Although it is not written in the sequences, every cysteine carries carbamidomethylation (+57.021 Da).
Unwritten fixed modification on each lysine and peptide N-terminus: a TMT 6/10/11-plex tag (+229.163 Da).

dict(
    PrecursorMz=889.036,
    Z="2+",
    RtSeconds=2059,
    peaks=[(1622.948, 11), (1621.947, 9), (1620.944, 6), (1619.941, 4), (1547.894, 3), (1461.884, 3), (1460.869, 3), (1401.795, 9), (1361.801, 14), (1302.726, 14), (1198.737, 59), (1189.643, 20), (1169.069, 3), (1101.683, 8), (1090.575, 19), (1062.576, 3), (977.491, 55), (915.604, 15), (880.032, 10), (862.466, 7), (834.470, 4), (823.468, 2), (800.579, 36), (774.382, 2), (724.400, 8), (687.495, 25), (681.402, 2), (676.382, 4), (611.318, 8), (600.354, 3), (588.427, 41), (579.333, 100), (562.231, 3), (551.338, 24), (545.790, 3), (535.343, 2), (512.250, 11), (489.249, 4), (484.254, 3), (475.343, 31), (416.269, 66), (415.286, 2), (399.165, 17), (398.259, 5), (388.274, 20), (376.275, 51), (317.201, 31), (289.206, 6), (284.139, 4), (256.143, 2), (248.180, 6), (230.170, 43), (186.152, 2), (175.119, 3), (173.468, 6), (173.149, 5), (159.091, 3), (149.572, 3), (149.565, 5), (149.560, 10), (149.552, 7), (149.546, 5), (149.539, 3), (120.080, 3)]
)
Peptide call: SVYPWDIVLVK [near certain]
Calculated monoisotopic mass: 1776.0591 Da
Intensity explained: 84%
Backbone bonds with an ion: 10 of 10
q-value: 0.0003
Species: Chaetomium thermophilum
Precursor neutral mass: 1776.057 Da
Stretches of unproven order: none
Interpreted peaks: 579.333 b3 | 416.269 b2 | 1198.737 y8 | 977.491 b6 | 376.275 y1 | 230.170 whole tag | 588.427 y3 | 800.579 y5 | 317.201 b1 | 475.343 y2 | 687.495 y4 | 1189.643 b8 | 388.274 a2 | 1090.575 b7 | 399.165 internal PWD | 915.604 y6 | 1302.726 b9 | 1361.801 y9 | 512.250 internal PWDI | 880.032 parent-H2O^2 | 1401.795 b10 | 611.318 internal PWDIV | 724.400 internal PWDIVL | 1101.683 y7 | 862.466 b5 | 289.206 a1 | 398.259 b2-H2O | 834.470 a5 | 676.382 b4 | 284.139 internal PW | 1461.884 y10 M+1 | 562.231 internal YPWD | 1460.869 y10 | 159.091 Imm-W | 1062.576 a7 | 681.402 y9^2 | 256.143 internal PW-CO

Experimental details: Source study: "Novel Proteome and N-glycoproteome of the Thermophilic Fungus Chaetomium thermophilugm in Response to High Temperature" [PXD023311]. The sample was prepared from Thermochaetoides thermophila. Recorded for this sample: strain: CGMCC 3.17990; material: mycelium; medium: CCM medium; time: 3 days growth; temperature: 30, 50 and 55 °C mixed in one TMT set; fraction: 4. Proteins were proteolysed with trypsin. Setup: Q Exactive Plus, HCD.